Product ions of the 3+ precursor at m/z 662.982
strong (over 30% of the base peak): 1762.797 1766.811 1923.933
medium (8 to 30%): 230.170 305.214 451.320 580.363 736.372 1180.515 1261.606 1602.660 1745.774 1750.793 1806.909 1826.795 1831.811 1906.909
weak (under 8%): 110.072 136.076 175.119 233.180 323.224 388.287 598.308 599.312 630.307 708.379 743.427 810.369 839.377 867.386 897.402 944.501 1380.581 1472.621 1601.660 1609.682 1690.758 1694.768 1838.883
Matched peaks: y(1) +K[+304.2071] = 451.320 | y(2) +E = 580.363 | y(3) +Y = 743.427 | y(5) +SN = 944.501 | b(3) +[+304.2071]-RC[+57.0215]D = 736.372 | b(7)-CH4SO = 1180.515 | b(9)-CH4SO = 1472.621 | a(3) = 708.379 | immonium Y = 136.076 | cleaved tag = 305.214
Call: [+304.2071]-RC[+57.0215]DM[+15.9949]C[+57.0215]SNYEK[+304.2071]
Probability correct: 0.90
Explained intensity: 19%; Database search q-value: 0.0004; Species: Python bivittatus; Residues whose order the peaks leave open: R1-D3, M4-C5, S6-N7

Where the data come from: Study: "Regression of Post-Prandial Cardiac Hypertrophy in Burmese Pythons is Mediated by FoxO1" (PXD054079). The sample derives from Python bivittatus. Sample details: material: heart ventricle tissue; mixed: pooled feeding timepoints (TMT multiplex). Digestion was done with trypsin. MS/MS acquired on Q Exactive HF-X. Processing: isotope clusters collapsed and converted to charge 1; other peaks left as measured.